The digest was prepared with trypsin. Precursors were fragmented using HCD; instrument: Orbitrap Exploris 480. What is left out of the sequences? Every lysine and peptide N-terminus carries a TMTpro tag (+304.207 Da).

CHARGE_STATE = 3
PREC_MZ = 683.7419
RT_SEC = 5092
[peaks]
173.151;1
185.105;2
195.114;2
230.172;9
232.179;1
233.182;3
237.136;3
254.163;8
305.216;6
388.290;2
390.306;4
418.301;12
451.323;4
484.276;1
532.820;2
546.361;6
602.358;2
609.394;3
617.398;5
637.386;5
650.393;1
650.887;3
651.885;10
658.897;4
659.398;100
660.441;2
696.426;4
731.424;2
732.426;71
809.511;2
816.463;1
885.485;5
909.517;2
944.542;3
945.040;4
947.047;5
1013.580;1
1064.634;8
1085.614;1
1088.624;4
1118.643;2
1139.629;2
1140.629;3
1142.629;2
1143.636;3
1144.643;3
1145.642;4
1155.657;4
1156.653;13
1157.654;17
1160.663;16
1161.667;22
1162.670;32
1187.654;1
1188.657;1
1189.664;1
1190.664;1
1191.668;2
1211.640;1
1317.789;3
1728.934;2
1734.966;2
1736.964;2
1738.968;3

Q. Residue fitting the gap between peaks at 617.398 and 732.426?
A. The step is 115.028; aspartate (D) has residue mass 115.027 and matches it.

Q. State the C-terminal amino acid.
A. Lysine, i.e. K.

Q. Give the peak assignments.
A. 254.163 PR internal, 305.216 cleaved tag, 390.306 a1, 418.301 b1, 451.323 y1, 532.820 y8++, 546.361 b2, 602.358 y9-NH3++, 609.394 y3, 617.398 b3, 650.393 y10-H2O++, 650.887 y10-NH3++, 659.398 y10++, 696.426 y4, 732.426 b4, 809.511 y5, 816.463 y13++, 1064.634 y8, 1317.789 y10

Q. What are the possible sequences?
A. LQADPRPGTLSGTK
Match confidence: firm, 99%